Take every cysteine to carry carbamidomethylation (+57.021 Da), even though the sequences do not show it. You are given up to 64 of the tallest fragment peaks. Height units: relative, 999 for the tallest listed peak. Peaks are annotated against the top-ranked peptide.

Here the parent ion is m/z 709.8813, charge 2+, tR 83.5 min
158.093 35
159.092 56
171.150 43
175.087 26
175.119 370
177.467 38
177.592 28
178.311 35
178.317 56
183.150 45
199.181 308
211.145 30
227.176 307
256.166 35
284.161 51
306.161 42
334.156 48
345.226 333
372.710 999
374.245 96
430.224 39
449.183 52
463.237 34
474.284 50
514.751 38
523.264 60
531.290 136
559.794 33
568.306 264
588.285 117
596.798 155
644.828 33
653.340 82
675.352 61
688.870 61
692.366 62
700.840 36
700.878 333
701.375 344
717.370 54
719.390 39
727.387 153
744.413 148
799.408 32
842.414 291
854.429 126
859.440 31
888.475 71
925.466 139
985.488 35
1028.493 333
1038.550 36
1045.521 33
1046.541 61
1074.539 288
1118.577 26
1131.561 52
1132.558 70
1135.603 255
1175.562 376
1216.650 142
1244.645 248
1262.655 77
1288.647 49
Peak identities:
* 175.119 = y1 +R
* 345.226 = y3 +GL
* 531.290 = y5 +GE
* 744.413 = y7 +GR
* 372.710 = y7++
* 859.440 = y8 +D
* 430.224 = y8++
* 1045.521 = y9 +W
* 523.264 = y9++
* 596.798 = y10++ +F
* 653.340 = y11++ +L
* 227.176 = b2 +LL
* 374.245 = b3 +F
* 675.352 = b5 +WD
* 888.475 = b7 +GR
* 1074.539 = b9 +GE
* 1131.561 = b10 +G
* 1244.645 = b11 +L
* 158.093 = y1-NH3
* 727.387 = y7-NH3
* 842.414 = y8-NH3
* 1028.493 = y9-NH3
* 514.751 = y9-NH3++
* 1175.562 = y10-NH3
* 588.285 = y10-NH3++
* 1288.647 = y11-NH3
* 644.828 = y11-NH3++
* 199.181 = a2
* 1046.541 = a9
* 1216.650 = a11
* 700.878 = precursor-H2O++
* 701.375 = precursor-NH3++
* 306.161 = internal FW-CO
* 334.156 = internal FW
* 449.183 = internal FWD
* 159.092 = W immonium
* 1132.558 = b10 iso1
Suggested sequence: LLFWDGRGEGLR
Confidence in the match: secure
PTMs: none | Formula: C65H99N19O17 | Calculated mass: 1417.7466 Da | Explained intensity: 79% | Cleavages seen: 9 of 11 | Protein: Inter-alpha-trypsin inhibitor heavy chain H4 (ITIH4, Q14624) | Residues: 847-858 | Measured neutral mass: 1417.748 Da | Order taken from the database: G6-R7, G8-E9

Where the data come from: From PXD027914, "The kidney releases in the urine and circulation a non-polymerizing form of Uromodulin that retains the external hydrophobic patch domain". Taxon: Homo sapiens. Recorded for this sample: method: Orbitrap Fusion Lumos, trypsin digest, EThcD. The sample was digested using trypsin. Fragmentation type: HCD.